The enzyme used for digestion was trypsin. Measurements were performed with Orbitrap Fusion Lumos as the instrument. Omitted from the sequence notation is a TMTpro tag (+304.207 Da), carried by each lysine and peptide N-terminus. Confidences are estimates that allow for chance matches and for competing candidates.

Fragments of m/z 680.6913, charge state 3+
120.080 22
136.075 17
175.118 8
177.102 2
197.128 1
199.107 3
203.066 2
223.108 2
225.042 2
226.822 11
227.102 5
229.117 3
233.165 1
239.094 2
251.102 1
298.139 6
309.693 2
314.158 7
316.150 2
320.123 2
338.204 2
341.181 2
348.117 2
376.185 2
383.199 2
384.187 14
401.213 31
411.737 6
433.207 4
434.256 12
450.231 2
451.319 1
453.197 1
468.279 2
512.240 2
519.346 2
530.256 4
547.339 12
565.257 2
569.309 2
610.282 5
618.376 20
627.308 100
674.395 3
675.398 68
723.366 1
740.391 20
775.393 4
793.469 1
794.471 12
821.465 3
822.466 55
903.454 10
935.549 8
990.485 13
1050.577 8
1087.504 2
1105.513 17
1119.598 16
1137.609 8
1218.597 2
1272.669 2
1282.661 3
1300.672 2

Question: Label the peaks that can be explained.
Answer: 120.08 = Imm-F; 136.08 = Imm-Y; 175.12 = y1; 199.11 = internal PE-CO; 203.07 = internal DS; 223.11 = internal SY-CO; 227.10 = internal PE; 229.12 = internal LD; 251.10 = internal SY; 298.14 = internal LDS-H2O; 314.16 = y5^2; 316.15 = internal LDS; 376.19 = internal FLD; 383.20 = y3-H2O; 384.19 = y3-NH3; 401.21 = y3; 433.21 = internal GFLD; 434.26 = b1; 453.20 = internal PEPE; 512.24 = y4-H2O; 519.35 = a2; 530.26 = y4; 547.34 = b2; 610.28 = y5-NH3; 618.38 = b3; 627.31 = y5; 675.40 = b4; 723.37 = y6-NH3; 740.39 = y6; 794.47 = a5; 822.47 = b5; 903.45 = y7; 935.55 = b6; 990.49 = y8; 1050.58 = b7; 1087.50 = y9-H2O; 1105.51 = y9; 1119.60 = b8-H2O; 1137.61 = b8; 1218.60 = y10; 1272.67 = a9; 1282.66 = b9-H2O; 1300.67 = b9

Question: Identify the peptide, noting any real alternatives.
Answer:
  ELAGFLDSYIPEPER, near certain